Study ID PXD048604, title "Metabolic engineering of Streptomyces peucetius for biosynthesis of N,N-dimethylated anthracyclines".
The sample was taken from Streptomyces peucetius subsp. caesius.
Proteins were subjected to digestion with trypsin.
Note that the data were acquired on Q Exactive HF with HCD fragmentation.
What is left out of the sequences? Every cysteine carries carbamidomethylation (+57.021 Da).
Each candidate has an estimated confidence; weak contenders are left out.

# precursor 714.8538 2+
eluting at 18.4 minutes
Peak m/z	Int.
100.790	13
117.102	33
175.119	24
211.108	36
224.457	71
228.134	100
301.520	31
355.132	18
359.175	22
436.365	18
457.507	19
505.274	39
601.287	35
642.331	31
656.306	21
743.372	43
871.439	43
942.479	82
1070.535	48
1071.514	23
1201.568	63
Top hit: VQMQAQTHSSGVR
Confidence in the match: confident
Modified residues: none; Formula: C57H97N21O20S; Calculated mass: 1427.6939 Da; Error: -0.6 ppm; Bond coverage: 8 of 12; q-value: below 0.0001; Source protein: AIM24 family protein (OGH68_24300, A0ABY6IEC9); Position in protein: 179-191; Residues the ladder does not order: V1-Q2, S9-V12
Assigned peaks:
175.119 → y1
505.274 → y5
642.331 → y6
743.372 → y7
871.439 → y8
942.479 → y9
1070.535 → y10
1201.568 → y11
601.287 → y11^2+
228.134 → b2
359.175 → b3
656.306 → y12-H2O^2+
211.108 → b2-NH3